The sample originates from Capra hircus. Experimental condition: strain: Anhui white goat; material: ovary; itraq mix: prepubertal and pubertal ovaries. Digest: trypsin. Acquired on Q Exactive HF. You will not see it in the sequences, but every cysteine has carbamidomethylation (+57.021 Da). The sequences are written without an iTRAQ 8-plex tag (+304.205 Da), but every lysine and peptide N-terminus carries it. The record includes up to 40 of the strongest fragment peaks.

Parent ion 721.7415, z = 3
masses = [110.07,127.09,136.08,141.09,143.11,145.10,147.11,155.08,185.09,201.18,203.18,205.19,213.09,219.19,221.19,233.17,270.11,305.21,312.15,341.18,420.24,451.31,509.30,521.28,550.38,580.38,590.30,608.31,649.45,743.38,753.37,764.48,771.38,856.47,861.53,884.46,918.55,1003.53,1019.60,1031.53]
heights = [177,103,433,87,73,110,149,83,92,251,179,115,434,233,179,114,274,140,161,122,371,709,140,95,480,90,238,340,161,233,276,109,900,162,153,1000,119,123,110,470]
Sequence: DTSYLFITGPDVVK
Confidence: 99%
Formula: C86[13C]14H159N21[15N]2O29 | Mass error: -2.7 ppm | Backbone bonds with an ion: 12 of 13
Explained peaks:
y1	451.31
y2	550.38
y3	649.45
y4	764.48
y5	861.53
y6	918.55
y7	1019.60
b1	420.24
b2	521.28
b4	771.38
b5	884.46
b6	1031.53
b3-H2O	590.30
b4-H2O	753.37
a4	743.38
a5	856.47
a6	1003.53
int. GP-CO	127.09
int. GP	155.08
int. PD-CO	185.09
int. PD	213.09
int. GPD	270.11
int. PDV	312.15
immonium Y	136.08